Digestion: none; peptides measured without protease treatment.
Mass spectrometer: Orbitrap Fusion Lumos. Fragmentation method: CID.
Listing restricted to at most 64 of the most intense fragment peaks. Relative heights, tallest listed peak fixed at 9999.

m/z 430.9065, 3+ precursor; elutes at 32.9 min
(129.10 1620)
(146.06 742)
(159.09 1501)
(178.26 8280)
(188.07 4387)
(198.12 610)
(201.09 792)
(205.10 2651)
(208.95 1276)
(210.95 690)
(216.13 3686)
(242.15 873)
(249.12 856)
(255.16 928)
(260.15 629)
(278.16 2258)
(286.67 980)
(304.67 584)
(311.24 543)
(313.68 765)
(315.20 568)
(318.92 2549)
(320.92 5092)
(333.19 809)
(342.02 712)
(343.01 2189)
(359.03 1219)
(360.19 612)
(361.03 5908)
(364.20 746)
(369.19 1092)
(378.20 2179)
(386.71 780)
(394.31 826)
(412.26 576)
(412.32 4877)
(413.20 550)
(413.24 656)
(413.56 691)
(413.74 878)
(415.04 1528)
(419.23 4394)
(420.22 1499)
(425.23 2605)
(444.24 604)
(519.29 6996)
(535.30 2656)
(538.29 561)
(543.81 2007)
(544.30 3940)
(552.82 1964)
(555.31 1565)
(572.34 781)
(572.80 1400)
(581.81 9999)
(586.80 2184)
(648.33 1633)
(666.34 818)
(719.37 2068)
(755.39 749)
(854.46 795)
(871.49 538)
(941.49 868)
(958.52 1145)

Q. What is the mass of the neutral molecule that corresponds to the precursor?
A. (m/z − 1.00728) × 3 = 1289.698 Da.

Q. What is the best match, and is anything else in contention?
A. KSKLDAEVSKW [99%]

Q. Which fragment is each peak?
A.
- 581.81: y10++
- 519.29: y4
- 216.13: b2
- 535.30: b10-NH3++
- 205.10: y1
- 425.23: p-NH3+++
- 278.16: b5-NH3++
- 378.20: b7-NH3++
- 719.37: y6
- 543.81: b10++
- 648.33: y5
- 555.31: b5-NH3
- 159.09: W immonium
- 420.22: y3
- 572.80: y10-H2O++
- 958.52: b9
- 286.67: b5++
- 941.49: b9-NH3
- 333.19: y2
- 854.46: b8-NH3
- 201.09: internal-AE
- 572.34: b5
- 386.71: b7++
- 313.68: b6-NH3++
- 755.39: b7-NH3
- 260.15: y4++
- 360.19: y6++
- 198.12: b2-H2O
- 444.24: internal-SKLD
- 315.20: internal-VSK
- 538.29: y9++
- 871.49: b8

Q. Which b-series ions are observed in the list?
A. b2, b5, b7, b8, b9 and b10.

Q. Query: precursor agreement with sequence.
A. Expected m/z 430.9066; deviation -0.2 ppm.